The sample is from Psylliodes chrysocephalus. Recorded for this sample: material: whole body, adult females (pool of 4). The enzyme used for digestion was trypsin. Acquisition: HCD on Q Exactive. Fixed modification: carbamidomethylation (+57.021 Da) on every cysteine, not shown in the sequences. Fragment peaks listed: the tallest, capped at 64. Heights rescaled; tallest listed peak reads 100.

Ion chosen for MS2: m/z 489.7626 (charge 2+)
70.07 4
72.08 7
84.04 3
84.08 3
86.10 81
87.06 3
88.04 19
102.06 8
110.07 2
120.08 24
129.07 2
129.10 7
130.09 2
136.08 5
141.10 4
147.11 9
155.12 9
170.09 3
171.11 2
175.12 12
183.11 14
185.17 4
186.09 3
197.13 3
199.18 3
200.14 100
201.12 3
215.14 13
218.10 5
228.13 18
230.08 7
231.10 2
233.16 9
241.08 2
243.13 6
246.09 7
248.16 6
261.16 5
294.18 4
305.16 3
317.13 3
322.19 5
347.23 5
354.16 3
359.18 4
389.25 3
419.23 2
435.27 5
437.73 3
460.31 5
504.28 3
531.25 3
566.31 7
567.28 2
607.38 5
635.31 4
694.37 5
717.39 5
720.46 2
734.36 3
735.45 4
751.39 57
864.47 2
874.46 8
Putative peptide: NIGQMIFR
How sure: confident, 99%
Runners-up: none close
Molecular formula: C43H71N13O11S
Precursor mass error: -1.0 ppm
Share of listed intensity explained: 61%
Organism: Psylliodes chrysocephalus
Precursor neutral mass: 977.511 Da
Stretches of unproven order: none
Labelled peaks:
70.07 4 unknown
72.08 7 unknown
84.04 3 imm. Q-NH3
84.08 3 unknown
86.10 81 imm. L/I
87.06 3 a1+
88.04 19 unknown
102.06 8 unknown
110.07 2 unknown
120.08 24 imm. F
129.07 2 unknown
129.10 7 unknown
130.09 2 unknown
136.08 5 unknown
141.10 4 unknown
147.11 9 unknown
155.12 9 unknown
170.09 3 unknown
171.11 2 IG internal
175.12 12 y1+
183.11 14 unknown
185.17 4 unknown
186.09 3 GQ internal
197.13 3 unknown
199.18 3 unknown
200.14 100 a2+
201.12 3 unknown
215.14 13 unknown
218.10 5 unknown
228.13 18 b2+
230.08 7 unknown
231.10 2 unknown
233.16 9 IF-CO internal
241.08 2 unknown
243.13 6 unknown
246.09 7 unknown
248.16 6 unknown
261.16 5 IF internal
294.18 4 unknown
305.16 3 y2-NH3+
317.13 3 GQM internal
322.19 5 y2+
347.23 5 unknown
354.16 3 unknown
359.18 4 unknown
389.25 3 unknown
419.23 2 unknown
435.27 5 y3+
437.73 3 unknown
460.31 5 unknown
504.28 3 unknown
531.25 3 unknown
566.31 7 y4+
567.28 2 unknown
607.38 5 unknown
635.31 4 unknown
694.37 5 y5+
717.39 5 unknown
720.46 2 unknown
734.36 3 y6-NH3+
735.45 4 unknown
751.39 57 y6+
864.47 2 y7+
874.46 8 unknown